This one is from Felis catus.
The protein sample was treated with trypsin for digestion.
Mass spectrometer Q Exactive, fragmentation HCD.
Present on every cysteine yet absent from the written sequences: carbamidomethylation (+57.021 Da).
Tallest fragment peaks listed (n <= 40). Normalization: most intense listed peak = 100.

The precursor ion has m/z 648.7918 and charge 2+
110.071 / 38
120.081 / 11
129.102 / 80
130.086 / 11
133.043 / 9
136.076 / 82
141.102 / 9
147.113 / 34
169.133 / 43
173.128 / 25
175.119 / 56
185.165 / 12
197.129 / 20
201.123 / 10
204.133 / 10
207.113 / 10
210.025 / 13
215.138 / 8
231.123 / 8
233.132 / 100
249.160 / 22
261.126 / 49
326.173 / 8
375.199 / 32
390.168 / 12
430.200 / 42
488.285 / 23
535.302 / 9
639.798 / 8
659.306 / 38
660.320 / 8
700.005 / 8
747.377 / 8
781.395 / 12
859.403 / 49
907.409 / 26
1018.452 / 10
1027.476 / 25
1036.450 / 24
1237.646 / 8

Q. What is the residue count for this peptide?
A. It contains 11 residues.

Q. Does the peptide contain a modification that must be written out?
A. Yes, this peptide carries oxidation on M1.

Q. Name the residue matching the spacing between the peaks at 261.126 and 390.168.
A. Gap: 129.042 | Match: glutamate (E) | Residue mass: 129.043

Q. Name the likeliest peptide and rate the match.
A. M[+15.9949]LECVCLGNGK
How sure: 0.99
Other possibilities: n/a

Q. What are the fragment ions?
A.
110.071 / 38 none
120.081 / 11 none
129.102 / 80 y1-H2O
130.086 / 11 y1-NH3
133.043 / 9 imm C(cam)
136.076 / 82 none
141.102 / 9 none
147.113 / 34 y1
169.133 / 43 none
173.128 / 25 none
175.119 / 56 none
185.165 / 12 none
197.129 / 20 b2-CH4SO
201.123 / 10 none
204.133 / 10 y2
207.113 / 10 none
210.025 / 13 none
215.138 / 8 none
231.123 / 8 none
233.132 / 100 a2
249.160 / 22 none
261.126 / 49 b2
326.173 / 8 b3-CH4SO
375.199 / 32 y4
390.168 / 12 b3
430.200 / 42 none
488.285 / 23 y5
535.302 / 9 none
639.798 / 8 none
659.306 / 38 none
660.320 / 8 none
700.005 / 8 none
747.377 / 8 y7
781.395 / 12 none
859.403 / 49 none
907.409 / 26 y8
1018.452 / 10 y9-H2O
1027.476 / 25 none
1036.450 / 24 y9
1237.646 / 8 none

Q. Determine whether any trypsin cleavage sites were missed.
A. No.

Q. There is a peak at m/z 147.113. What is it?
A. The m/z 147.113 peak is y1, meaning the last residue (K), charge 1+.

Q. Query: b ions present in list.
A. b2 and b3.

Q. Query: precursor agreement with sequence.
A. A theoretical m/z of 648.7909 puts the error at +1.4 ppm.